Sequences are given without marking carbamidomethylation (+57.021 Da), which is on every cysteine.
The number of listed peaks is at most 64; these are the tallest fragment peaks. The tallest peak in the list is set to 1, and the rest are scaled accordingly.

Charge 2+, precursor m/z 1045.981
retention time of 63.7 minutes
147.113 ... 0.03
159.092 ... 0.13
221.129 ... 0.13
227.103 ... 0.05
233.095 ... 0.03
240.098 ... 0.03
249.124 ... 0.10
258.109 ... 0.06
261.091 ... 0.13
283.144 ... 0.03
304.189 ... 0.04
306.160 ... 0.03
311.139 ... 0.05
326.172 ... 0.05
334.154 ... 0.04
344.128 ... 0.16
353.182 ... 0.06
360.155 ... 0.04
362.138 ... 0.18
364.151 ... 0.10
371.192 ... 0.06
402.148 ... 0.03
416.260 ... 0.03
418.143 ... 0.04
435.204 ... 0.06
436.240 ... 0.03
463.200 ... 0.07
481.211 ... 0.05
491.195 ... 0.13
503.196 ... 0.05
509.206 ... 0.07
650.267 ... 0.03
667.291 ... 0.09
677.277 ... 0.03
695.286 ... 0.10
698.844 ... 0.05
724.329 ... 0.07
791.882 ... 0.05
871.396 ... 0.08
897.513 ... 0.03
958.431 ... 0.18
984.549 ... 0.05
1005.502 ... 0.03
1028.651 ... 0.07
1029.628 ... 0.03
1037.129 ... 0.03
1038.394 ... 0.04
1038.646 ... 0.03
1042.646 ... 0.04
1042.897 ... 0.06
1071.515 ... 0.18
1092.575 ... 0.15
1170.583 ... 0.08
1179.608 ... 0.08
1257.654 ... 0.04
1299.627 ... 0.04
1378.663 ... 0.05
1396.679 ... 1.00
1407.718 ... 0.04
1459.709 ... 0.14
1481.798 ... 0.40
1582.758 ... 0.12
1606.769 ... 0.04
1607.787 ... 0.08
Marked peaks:
y1: 147.11
y4: 436.24
y6: 724.33
y7: 871.40
y8: 958.43
y9: 1071.52
y10: 1170.58
y11: 1299.63
y12: 1396.68
y12++: 698.84
y13: 1582.76
y13++: 791.88
b2: 261.09
b3: 362.14
b4: 509.21
b5: 695.29
y12-H2O: 1378.66
b3-H2O: 344.13
b4-H2O: 491.20
b5-H2O: 677.28
a2: 233.10
a4: 481.21
a5: 667.29
internal TF-CO: 221.13
internal PE: 227.10
internal TF: 249.12
internal FW-CO: 306.16
internal PEV: 326.17
internal FW: 334.15
internal TFW: 435.20
immonium W: 159.09
Shortlist:
1) METFWPEVLSFCQSTTK (confidence 99%)
PTMs: only the fixed ones
Calculated monoisotopic mass: 2089.9489 Da
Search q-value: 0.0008
Observed mass: 2089.947 Da
Cleavage: one end was not made by the enzyme
Order not fixed by the main ion series: M1-E2, C12-Q13, S14-T16

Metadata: The sample derives from Synechocystis sp. PCC 6803 substr. GT-I. The study asks why oscillating transcription under day-night cycles does not translate into oscillating protein levels in cyanobacteria. Synechocystis sp. PCC 6803 was grown in a turbidostat photobioreactor under an artificial sinusoidal day-night light regime and sampled at five diurnal time points in duplicate. The runs are the shotgun proteomics layer of a transcriptome, translatome and proteome comparison. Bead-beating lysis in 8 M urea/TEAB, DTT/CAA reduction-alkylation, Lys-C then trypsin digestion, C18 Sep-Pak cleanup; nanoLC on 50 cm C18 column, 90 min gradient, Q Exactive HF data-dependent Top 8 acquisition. Experimental condition: strain: PCC 6803 substrain GT-I; material: cells; medium: BG-11; setting: turbidostat photobioreactor, artificial day-night light regime, 7% CO2. The enzyme used for digestion was trypsin. The peptide ions were fragmented by HCD; the mass spectrometer was Q Exactive HF.